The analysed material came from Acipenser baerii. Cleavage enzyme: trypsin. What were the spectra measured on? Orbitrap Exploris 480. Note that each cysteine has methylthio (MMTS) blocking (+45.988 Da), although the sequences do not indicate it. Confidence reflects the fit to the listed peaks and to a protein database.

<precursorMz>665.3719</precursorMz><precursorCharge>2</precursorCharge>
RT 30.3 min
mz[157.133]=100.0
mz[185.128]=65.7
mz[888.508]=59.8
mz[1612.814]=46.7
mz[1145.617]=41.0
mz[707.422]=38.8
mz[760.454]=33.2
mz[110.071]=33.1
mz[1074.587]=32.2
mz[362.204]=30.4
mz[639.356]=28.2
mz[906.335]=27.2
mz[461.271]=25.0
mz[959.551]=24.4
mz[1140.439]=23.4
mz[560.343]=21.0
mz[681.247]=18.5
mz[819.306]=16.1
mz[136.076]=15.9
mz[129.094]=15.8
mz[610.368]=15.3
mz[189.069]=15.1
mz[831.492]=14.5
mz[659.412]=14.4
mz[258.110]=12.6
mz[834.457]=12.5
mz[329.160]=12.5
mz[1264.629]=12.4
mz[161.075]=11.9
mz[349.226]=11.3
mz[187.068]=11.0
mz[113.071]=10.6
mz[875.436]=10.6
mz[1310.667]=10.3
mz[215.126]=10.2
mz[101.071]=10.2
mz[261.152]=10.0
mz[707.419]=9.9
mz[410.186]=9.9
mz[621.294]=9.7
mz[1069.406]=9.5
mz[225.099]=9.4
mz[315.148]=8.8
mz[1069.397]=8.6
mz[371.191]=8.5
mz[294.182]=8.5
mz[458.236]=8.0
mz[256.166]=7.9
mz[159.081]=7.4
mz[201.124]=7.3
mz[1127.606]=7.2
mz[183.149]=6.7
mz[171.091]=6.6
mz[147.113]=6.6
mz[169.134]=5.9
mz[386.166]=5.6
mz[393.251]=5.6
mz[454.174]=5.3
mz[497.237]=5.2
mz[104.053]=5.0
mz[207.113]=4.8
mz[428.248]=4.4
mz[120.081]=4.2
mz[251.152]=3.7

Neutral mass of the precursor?
1328.729 Da, where the mass equals 2 times (m/z − 1.00728).

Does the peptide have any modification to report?
No, none to report.

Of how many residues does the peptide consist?
Residues: 15.

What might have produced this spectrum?
AIADAGATVVVTGGK
ID confidence: almost certain, 99%

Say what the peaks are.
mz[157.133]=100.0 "a2"
mz[185.128]=65.7 "b2"
mz[888.508]=59.8 "y10"
mz[1612.814]=46.7 "n/a"
mz[1145.617]=41.0 "y13"
mz[707.422]=38.8 "n/a"
mz[760.454]=33.2 "y8"
mz[110.071]=33.1 "n/a"
mz[1074.587]=32.2 "y12"
mz[362.204]=30.4 "y4"
mz[639.356]=28.2 "n/a"
mz[906.335]=27.2 "n/a"
mz[461.271]=25.0 "y5"
mz[959.551]=24.4 "y11"
mz[1140.439]=23.4 "n/a"
mz[560.343]=21.0 "y6"
mz[681.247]=18.5 "n/a"
mz[819.306]=16.1 "n/a"
mz[136.076]=15.9 "n/a"
mz[129.094]=15.8 "n/a"
mz[610.368]=15.3 "n/a"
mz[189.069]=15.1 "n/a"
mz[831.492]=14.5 "y9"
mz[659.412]=14.4 "y7"
mz[258.110]=12.6 "int(ADA)"
mz[834.457]=12.5 "n/a"
mz[329.160]=12.5 "n/a"
mz[1264.629]=12.4 "n/a"
mz[161.075]=11.9 "n/a"
mz[349.226]=11.3 "n/a"
mz[187.068]=11.0 "n/a"
mz[113.071]=10.6 "n/a"
mz[875.436]=10.6 "n/a"
mz[1310.667]=10.3 "n/a"
mz[215.126]=10.2 "n/a"
mz[101.071]=10.2 "n/a"
mz[261.152]=10.0 "y3"
mz[707.419]=9.9 "n/a"
mz[410.186]=9.9 "n/a"
mz[621.294]=9.7 "n/a"
mz[1069.406]=9.5 "n/a"
mz[225.099]=9.4 "n/a"
mz[315.148]=8.8 "n/a"
mz[1069.397]=8.6 "n/a"
mz[371.191]=8.5 "b4"
mz[294.182]=8.5 "n/a"
mz[458.236]=8.0 "n/a"
mz[256.166]=7.9 "b3"
mz[159.081]=7.4 "n/a"
mz[201.124]=7.3 "int(TV)"
mz[1127.606]=7.2 "y13-H2O"
mz[183.149]=6.7 "n/a"
mz[171.091]=6.6 "n/a"
mz[147.113]=6.6 "y1"
mz[169.134]=5.9 "n/a"
mz[386.166]=5.6 "n/a"
mz[393.251]=5.6 "n/a"
mz[454.174]=5.3 "n/a"
mz[497.237]=5.2 "n/a"
mz[104.053]=5.0 "n/a"
mz[207.113]=4.8 "n/a"
mz[428.248]=4.4 "n/a"
mz[120.081]=4.2 "n/a"
mz[251.152]=3.7 "n/a"

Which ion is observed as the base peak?
m/z 157.133 is identified as a2, representing the first 2 residues (AI), charge 1+, minus CO.

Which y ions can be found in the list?
y1, y3, y4, y5, y6, y7, y8, y9, y10, y11, y12 and y13.